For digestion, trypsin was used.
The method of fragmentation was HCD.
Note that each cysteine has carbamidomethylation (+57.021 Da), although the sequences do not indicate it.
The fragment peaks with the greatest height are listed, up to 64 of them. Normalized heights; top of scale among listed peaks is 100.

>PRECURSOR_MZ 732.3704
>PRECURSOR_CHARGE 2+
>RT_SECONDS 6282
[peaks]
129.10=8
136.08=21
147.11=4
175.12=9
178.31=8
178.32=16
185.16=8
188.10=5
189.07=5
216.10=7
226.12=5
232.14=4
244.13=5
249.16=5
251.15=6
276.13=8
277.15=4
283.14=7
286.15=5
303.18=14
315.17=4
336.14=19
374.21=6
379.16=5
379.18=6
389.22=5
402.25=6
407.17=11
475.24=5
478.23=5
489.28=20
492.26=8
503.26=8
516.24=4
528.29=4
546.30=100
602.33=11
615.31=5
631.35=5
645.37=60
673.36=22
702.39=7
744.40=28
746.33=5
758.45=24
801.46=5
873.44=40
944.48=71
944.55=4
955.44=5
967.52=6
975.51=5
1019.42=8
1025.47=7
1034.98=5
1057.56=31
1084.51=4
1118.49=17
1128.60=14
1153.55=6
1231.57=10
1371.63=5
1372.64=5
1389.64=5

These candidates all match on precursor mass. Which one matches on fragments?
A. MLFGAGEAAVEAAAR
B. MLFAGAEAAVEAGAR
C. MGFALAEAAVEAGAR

C (MGFALAEAAVEAGAR). The matched b and y ions number 2 for A, 9 for B and 14 for C.

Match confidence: 99%
Matched peaks:
175.12,y1
189.07,b2
276.13,int(GFA)
286.15,y3-NH3
303.18,y3
336.14,b3
374.21,y4
379.18,a4
389.22,int(GFAL)
407.17,b4
503.26,y5
602.33,y6
673.36,y7
744.40,y8
873.44,y9
944.48,y10
1057.56,y11
1128.60,y12
Looks chimeric with: NTYVMHSEGVLSAYKDNASVIVGSVAGR, 4+, precursor 731.87. Ions: b2 216.10, y2 232.14, b3 379.16, y4 402.25, b4 478.23, y5 489.28, y6 546.30, y7 645.37, b6 746.33, y8 758.45, y10 944.55, b9 1019.42, b10 1118.49, b11 1231.57, b13 1389.64